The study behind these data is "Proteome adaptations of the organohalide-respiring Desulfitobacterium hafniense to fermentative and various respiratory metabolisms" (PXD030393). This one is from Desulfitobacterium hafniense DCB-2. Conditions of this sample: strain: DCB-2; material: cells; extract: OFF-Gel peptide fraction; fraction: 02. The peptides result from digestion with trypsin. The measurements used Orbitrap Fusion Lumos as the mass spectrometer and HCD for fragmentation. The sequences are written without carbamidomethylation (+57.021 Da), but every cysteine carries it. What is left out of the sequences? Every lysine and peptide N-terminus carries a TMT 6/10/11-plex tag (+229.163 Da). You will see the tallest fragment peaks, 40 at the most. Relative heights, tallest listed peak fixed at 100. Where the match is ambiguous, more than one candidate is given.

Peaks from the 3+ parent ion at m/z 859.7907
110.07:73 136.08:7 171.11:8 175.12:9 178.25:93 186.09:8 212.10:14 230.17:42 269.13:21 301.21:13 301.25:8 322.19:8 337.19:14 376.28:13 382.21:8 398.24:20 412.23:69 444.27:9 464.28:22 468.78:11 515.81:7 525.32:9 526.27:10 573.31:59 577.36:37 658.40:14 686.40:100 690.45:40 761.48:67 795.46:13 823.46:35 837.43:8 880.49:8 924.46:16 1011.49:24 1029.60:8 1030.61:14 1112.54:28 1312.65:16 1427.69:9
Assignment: VDELHILTDSLTSSGANTATFR, probability 0.99
Elemental formula: C108[13C]4H182N29[15N]O39
Calculated monoisotopic mass: 2576.3285 Da
Precursor mass error: +8.4 ppm
Explained intensity: 57%
Cleavages seen: 14 of 21
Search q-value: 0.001
Protein match: Uncharacterized protein (Dhaf_0752, B8FW30)
Species: Desulfitobacterium hafniense
Neutral mass: 2576.350 Da
Order not shown by the fragments: V1-D2, S10-L11, G15-T20
Identified fragments:
175.12 → y1 +R
322.19 → y2 +F
837.43 → y8
924.46 → y9 +S
1011.49 → y10 +S
1112.54 → y11 +T
1312.65 → y13 +SL
1427.69 → y14 +D
444.27 → b2 +VD
573.31 → b3 +E
686.40 → b4 +L
823.46 → b5 +H
412.23 → b5++
468.78 → b6++ +I
525.32 → b7++ +L
301.25 → a1
658.40 → a4
795.46 → a5
186.09 → internal AN
110.07 → Imm-H
230.17 → whole tag